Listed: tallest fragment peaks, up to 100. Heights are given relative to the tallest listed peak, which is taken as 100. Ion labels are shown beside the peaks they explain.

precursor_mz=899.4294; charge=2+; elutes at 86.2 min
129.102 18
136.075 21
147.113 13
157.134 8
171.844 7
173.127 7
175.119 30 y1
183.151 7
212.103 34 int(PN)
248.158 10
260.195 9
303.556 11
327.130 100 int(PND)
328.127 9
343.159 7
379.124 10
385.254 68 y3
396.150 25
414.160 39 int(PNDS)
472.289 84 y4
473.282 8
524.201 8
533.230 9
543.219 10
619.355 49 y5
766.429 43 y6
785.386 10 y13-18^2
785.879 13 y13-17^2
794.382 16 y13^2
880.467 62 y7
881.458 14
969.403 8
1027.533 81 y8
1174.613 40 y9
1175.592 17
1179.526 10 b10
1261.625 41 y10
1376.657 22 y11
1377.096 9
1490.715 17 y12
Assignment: [-17.0265]-QVPNDSFFNFFSPLR
Assignment confidence: secure, 99%
Next best: none close
Modified residues: cyclisation to pyroglutamate on the N-terminus
Precursor error: -4.4 ppm
Bonds covered: 12 of 14
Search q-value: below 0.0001
Protein: Nucleosome assembly protein 1-like 4 (NAP1L4, Q2TA40)
Residues: 283-297
Species: Bos taurus
Precursor neutral mass: 1796.844 Da

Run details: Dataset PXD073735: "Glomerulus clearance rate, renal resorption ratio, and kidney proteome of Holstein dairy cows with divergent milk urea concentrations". Organism: Bos taurus. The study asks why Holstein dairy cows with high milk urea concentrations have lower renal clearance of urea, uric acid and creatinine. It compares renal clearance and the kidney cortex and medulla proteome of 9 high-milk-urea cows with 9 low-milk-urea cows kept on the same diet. Sample details: strain: German Holstein; material: kidney cortex and medulla; medium: total mixed ration, 15% crude protein. Protease: trypsin. What were the spectra measured on? Q Exactive HF.